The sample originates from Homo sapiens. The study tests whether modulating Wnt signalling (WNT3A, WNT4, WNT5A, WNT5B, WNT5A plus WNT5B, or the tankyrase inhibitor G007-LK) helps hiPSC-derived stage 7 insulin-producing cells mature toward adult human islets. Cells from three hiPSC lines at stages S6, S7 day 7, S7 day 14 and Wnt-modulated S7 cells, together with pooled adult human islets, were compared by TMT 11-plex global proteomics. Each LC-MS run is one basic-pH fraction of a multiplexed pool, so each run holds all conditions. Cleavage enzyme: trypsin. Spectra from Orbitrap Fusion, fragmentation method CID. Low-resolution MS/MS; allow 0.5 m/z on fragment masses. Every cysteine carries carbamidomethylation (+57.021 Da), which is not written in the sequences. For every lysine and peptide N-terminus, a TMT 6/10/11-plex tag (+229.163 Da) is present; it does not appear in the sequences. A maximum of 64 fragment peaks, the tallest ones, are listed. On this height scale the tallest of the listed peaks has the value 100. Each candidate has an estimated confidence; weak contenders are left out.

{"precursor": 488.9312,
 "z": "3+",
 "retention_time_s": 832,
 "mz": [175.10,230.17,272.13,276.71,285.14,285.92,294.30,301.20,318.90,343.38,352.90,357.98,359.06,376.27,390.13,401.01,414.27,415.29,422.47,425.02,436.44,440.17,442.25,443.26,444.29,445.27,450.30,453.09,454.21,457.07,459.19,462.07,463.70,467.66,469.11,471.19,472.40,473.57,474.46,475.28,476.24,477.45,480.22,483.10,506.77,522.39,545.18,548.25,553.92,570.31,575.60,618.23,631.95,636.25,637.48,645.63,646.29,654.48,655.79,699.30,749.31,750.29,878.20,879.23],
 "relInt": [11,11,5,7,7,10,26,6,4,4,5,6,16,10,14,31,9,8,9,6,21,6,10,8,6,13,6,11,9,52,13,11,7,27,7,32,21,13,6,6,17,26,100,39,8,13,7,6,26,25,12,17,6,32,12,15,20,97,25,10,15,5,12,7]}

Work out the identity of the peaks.
175.10: y1 +R, 459.19: y3 +QR, 230.17: y3++, 294.30: y4++ +Q, 553.92: y8++, 636.25: b3 +EYN, 749.31: b4 +L, 646.29: b8++, 699.30: y5-NH3, 618.23: b3-H2O, 359.06: b1 or y5++, 483.10: precursor-H2O+++, 750.29: b4 M+1

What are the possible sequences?
EYNLEQQRR (0.99)